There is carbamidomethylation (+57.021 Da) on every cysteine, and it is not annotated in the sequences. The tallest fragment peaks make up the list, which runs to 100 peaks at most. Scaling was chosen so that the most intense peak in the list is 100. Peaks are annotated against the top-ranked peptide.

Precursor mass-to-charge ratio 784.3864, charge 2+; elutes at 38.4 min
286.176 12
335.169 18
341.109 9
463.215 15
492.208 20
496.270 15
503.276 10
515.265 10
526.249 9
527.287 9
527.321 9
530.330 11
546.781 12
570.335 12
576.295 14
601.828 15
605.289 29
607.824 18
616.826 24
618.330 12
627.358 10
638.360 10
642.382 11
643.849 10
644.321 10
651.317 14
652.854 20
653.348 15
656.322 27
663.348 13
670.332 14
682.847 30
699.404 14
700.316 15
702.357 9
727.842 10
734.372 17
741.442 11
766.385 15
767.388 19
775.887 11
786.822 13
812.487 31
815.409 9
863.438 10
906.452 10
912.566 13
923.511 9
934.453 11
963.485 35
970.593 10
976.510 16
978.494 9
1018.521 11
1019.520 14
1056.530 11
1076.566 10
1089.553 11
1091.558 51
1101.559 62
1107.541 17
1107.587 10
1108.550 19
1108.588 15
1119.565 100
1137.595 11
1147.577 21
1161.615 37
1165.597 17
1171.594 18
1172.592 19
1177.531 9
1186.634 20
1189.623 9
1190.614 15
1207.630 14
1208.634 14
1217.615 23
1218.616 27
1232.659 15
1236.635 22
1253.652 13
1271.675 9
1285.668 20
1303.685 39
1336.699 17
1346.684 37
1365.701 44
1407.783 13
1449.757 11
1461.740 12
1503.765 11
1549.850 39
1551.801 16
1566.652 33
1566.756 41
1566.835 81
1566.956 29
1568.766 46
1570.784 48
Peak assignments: 286.176 internal-TLA, 463.215 internal-GYEL, 492.208 b5, 605.289 b6, 607.824 b12-H2O^2+, 616.826 b12^2+, 663.348 y6, 775.887 precursor-NH3^2+, 906.452 y8, 963.485 y9, 1018.521 b10, 1076.566 y10, 1101.559 b11-H2O, 1119.565 b11, 1232.659 b12, 1285.668 b13-H2O, 1303.685 b13
Interpretation: AAGYELGKDITLAMD, probability 0.99
Mods: none | Theoretical neutral mass: 1566.7600 Da | Mass error: -1.1 ppm | Bonds covered: 8 of 14 | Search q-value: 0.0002 | Protein match: Enolase (eno, P0A6Q1) | Neutral mass: 1566.758 Da

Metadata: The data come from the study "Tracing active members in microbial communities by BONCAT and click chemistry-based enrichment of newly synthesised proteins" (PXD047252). Species in the dataset: Saccharomyces cerevisiae and Escherichia coli str. K-12 substr. W3110. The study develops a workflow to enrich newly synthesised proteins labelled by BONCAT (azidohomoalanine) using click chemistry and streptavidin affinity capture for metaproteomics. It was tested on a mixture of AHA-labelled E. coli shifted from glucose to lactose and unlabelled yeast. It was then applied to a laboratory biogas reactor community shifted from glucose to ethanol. Sample details: extract: newly synthesised protein eluate (amino acid-blocked streptavidin beads). Cleaved with trypsin. Acquisition was done on Bruker Daltonics timsTOF series.